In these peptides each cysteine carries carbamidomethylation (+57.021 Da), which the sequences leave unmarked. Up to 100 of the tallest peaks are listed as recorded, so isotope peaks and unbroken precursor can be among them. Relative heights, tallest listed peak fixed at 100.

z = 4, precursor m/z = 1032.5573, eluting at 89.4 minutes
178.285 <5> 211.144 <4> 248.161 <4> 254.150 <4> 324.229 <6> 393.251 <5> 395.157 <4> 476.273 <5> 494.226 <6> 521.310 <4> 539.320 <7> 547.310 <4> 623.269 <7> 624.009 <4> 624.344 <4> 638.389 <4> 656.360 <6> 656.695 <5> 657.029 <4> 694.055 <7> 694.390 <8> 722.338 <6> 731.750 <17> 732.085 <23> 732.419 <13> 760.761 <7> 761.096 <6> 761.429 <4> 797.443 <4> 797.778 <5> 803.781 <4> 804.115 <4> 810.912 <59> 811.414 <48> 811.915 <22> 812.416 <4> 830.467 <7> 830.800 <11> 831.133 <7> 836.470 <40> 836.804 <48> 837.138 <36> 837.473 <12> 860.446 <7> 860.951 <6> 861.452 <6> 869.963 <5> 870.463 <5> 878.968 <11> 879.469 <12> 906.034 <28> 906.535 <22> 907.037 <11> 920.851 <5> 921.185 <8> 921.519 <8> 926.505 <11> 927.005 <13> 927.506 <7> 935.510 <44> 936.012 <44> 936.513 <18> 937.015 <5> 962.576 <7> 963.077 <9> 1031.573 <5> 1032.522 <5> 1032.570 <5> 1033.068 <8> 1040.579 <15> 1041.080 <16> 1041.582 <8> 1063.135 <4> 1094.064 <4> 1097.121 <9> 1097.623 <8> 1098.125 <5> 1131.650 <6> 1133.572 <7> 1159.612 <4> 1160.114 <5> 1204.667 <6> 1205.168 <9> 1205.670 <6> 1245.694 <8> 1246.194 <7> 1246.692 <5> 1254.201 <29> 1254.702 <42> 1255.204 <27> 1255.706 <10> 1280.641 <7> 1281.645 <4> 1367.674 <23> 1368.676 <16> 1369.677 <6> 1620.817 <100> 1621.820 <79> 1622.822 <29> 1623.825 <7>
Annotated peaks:
- 248.161: y2 +TK
- 476.273: y4 +DL
- 547.310: y5 +A
- 1133.572: y10
- 1280.641: y11 +F
- 1367.674: y12 +S
- 1620.817: y15 +PGV
- 810.912: y15^2
- 860.446: y16^2 +V
- 878.968: b18^2
- 935.510: b19^2 +L
- 1040.579: b21^2 +PL
- 1097.121: b22^2 +L
- 1204.667: b24^2 +SQ
- 1254.201: b25^2 +V
- 395.157: b4-NH3
- 494.226: b5-NH3
- 623.269: b6-NH3
- 722.338: b7-NH3
- 869.963: b18-H2O^2
- 926.505: b19-H2O^2
- 1245.694: b25-NH3^2
- 211.144: int LP
- 254.150: int VPG
- 324.229: int ILP
- 539.320: int PLLSQ
- 638.389: int PLLSQV
- 811.414: y15^2+i
- 811.915: y15^2+2i
- 812.416: y15^2+3i
- 860.951: y16^2+i
- 861.452: y16^2+2i
- 870.463: b18-H2O^2+i
- 879.469: b18^2+i
- 927.005: b19-H2O^2+i
- 927.506: b19-H2O^2+2i
- 936.012: b19^2+i
- 936.513: b19^2+2i
- 937.015: b19^2+3i
- 1041.080: b21^2+i
- 1041.582: b21^2+2i
- 1097.623: b22^2+i
- 1098.125: b22^2+2i
- 1205.168: b24^2+i
- 1205.670: b24^2+2i
- 1246.194: b25-NH3^2+i
- 1246.692: b25-NH3^2+2i
- 1254.702: b25^2+i
- 1255.204: b25^2+2i
- 1255.706: b25^2+3i
- 1281.645: y11+i
- 1368.676: y12+i
- 1369.677: y12+2i
- 1621.820: y15+i
- 1622.822: y15+2i
- 1623.825: y15+3i
Matches:
1. QPGEVEVPVIGGHSGVTILPLLSQVPGVSFTEQEVADLTK | 90%
Mods: none
Precursor mass error: +3.9 ppm
Cleavages seen: 12 of 39
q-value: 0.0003

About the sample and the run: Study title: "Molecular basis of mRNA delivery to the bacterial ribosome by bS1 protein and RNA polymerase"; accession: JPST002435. Sample source (organism): Escherichia coli. Sample conditions: fraction: peptide SEC fraction 5. Protease used: trypsin. Recorded with HCD fragmentation (instrument: Orbitrap Fusion Lumos).